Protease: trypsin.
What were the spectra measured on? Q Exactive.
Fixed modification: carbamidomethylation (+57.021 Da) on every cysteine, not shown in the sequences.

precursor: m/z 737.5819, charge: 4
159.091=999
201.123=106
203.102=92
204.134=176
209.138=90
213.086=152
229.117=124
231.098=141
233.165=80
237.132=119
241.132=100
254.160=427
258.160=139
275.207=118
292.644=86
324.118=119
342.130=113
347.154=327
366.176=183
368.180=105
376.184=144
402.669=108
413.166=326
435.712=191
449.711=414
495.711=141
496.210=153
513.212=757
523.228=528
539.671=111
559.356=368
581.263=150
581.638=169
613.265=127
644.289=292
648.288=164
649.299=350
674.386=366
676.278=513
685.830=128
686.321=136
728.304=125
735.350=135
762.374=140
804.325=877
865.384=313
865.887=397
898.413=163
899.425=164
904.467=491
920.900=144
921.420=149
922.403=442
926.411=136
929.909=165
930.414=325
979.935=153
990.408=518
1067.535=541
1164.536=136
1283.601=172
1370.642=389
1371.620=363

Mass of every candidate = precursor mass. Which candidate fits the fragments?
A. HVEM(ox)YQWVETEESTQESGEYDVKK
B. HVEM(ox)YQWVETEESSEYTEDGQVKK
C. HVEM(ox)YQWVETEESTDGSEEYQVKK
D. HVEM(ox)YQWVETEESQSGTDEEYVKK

Choose B, HVEM(ox)YQWVETEESSEYTEDGQVKK.

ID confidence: very strong
Assignments: 159.091 imm(W); 201.123 internal VE-CO; 203.102 internal ET-CO; 209.138 a2; 213.086 internal ET-H2O; 229.117 internal VE; 231.098 internal ET; 237.132 b2; 275.207 y2; 366.176 b3; 402.669 b6 2+; 495.711 b7 2+; 496.210 b7 2+ 13C; 513.212 b4; 559.356 y5; 674.386 y6; 676.278 b5; 685.830 y12 2+; 804.325 b6; 865.384 y15 2+; 865.887 y15 2+ 13C; 904.467 y8; 920.900 y16-H2O 2+; 926.411 b7-CH4SO; 929.909 y16 2+; 930.414 y16 2+ 13C; 990.408 b7; 1067.535 y9; 1283.601 y11; 1370.642 y12